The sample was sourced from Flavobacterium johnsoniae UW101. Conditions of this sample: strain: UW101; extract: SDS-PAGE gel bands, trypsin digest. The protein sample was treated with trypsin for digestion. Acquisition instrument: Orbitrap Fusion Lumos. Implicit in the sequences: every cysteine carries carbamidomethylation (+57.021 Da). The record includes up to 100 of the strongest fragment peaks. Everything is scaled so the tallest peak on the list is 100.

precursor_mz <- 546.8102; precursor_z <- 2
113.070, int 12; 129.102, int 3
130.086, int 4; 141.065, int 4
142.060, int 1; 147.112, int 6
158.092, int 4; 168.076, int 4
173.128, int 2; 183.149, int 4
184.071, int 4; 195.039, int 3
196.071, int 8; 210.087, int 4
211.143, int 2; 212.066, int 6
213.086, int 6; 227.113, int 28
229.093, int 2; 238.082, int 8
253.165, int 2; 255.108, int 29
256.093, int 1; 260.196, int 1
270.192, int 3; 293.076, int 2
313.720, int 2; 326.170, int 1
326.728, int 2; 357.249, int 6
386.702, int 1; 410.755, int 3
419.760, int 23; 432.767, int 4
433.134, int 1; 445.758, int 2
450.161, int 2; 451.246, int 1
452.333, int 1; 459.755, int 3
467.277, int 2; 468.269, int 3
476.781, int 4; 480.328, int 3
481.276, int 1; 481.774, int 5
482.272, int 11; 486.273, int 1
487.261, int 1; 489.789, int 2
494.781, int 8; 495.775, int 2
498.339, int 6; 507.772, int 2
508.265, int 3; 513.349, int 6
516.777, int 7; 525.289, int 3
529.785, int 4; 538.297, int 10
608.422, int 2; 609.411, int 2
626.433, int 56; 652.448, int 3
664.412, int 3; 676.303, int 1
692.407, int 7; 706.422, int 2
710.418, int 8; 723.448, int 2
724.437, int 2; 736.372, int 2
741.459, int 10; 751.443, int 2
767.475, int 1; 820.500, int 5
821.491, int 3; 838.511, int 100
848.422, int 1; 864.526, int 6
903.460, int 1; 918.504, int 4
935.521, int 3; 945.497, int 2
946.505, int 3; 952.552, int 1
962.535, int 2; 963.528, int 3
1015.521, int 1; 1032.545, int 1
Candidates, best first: {"(+26)-NNPDLRPIK": "80%"}
Neutral mass: 1091.606 Da
Fragment matches:
147.112 → y1
260.196 → y2
357.249 → y3
513.349 → y4
626.433 → y5
313.720 → y5++
741.459 → y6
838.511 → y7
419.760 → y7++
952.552 → y8
476.781 → y8++
141.065 → b1
255.108 → b2
736.372 → b6
946.505 → b8
129.102 → y1-H2O
130.086 → y1-NH3
609.411 → y5-NH3
723.448 → y6-H2O
724.437 → y6-NH3
820.500 → y7-H2O
821.491 → y7-NH3
410.755 → y7-H2O++
935.521 → y8-NH3
468.269 → y8-NH3++
238.082 → b2-NH3
450.161 → b4-NH3
113.070 → a1
227.113 → a2
538.297 → precursor-NH3++
183.149 → internal-PI-CO
211.143 → internal-PI
213.086 → internal-PD
270.192 → internal-LR
326.170 → internal-PDL
480.328 → internal-LRPI
482.272 → internal-PDLR
692.407 → internal-PDLRPI